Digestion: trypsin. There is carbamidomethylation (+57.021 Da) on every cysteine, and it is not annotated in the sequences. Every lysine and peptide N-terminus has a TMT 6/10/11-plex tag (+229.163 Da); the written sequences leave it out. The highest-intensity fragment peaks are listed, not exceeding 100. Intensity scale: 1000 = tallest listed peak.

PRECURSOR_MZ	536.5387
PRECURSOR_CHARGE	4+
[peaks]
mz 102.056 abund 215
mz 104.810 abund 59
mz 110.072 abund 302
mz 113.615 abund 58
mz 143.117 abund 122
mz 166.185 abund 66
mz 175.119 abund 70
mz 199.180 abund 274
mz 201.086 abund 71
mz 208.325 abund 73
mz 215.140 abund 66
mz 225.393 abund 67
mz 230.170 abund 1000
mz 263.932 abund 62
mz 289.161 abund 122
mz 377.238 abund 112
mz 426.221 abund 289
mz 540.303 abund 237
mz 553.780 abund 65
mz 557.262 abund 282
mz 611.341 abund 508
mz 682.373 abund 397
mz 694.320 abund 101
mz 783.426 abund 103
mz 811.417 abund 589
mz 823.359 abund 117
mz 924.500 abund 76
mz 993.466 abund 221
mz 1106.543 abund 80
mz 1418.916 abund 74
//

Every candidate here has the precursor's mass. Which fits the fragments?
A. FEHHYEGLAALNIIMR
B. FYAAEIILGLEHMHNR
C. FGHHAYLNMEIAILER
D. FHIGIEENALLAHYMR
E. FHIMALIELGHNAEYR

B. The b and y ion matches total 3 for A, 15 for B, 2 for C, 2 for D and 2 for E.

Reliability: 99%
Identified fragments:
mz,ion
102.056,immonium E
110.072,immonium H
175.119,y1
201.086,internal AE
230.170,intact tag
289.161,y2
377.238,b1
426.221,y3
540.303,b2
553.780,y9^2+
557.262,y4
611.341,b3
682.373,b4
694.320,y5
783.426,a5
811.417,b5
823.359,y6
924.500,b6
993.466,y8
1106.543,y9